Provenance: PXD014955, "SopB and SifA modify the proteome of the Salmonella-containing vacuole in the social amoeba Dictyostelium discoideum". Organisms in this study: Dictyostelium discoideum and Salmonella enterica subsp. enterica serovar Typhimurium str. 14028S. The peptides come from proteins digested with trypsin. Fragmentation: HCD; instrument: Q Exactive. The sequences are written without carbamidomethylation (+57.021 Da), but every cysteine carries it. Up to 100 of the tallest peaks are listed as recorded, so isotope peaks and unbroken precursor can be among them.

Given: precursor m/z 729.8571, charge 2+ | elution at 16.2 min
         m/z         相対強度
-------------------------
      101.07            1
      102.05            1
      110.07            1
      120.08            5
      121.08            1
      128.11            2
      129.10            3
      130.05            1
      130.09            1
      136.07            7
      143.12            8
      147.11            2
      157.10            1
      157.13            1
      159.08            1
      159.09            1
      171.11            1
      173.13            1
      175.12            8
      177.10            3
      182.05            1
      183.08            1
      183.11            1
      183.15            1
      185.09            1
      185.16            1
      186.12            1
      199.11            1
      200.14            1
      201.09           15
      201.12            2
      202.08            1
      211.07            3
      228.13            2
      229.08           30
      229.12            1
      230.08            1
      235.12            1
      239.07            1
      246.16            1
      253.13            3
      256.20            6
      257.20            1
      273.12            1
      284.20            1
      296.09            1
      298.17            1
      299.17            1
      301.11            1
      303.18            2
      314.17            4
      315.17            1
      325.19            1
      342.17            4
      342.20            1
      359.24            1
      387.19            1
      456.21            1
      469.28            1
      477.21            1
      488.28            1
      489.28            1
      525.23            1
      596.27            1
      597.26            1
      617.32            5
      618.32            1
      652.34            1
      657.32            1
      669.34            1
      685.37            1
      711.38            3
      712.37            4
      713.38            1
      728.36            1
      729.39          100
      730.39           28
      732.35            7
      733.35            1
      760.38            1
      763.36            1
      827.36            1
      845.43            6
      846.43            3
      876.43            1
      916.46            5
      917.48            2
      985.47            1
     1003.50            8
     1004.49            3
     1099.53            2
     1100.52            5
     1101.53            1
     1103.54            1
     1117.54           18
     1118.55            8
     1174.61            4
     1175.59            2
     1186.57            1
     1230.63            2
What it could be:
1. (+42.01)-DAINSALDEELAR [0.75]
2. something unlisted [0.25]
Neutral mass: 1457.700 Da
Peak assignments: y1 at 175.12, y2 at 246.16, y3 at 359.24, y4 at 488.28, y5 at 617.32, y6 at 732.35, y7 at 845.43, y8 at 916.46, y9 at 1003.50, y10 at 1117.54, y11 at 1230.63, b2 at 229.08, b3 at 342.17, b4 at 456.21, y10-18 at 1099.53, y10-17 at 1100.52, b2-18 at 211.07, b5-18 at 525.23, b6-18 at 596.27, a1 at 130.05, a2 at 201.09, a3 at 314.17, internal SA at 159.08, internal IN-28 at 200.14, internal LD-28 at 201.12, internal NS at 202.08, internal IN at 228.13, internal LD at 229.12, internal NSA at 273.12, internal AIN at 299.17, Imm-E at 102.05, b2 iso1 at 230.08, y5 iso1 at 618.32, y6 iso1 at 733.35, y7 iso1 at 846.43, y10-17 iso1 at 1101.53, y10 iso1 at 1118.55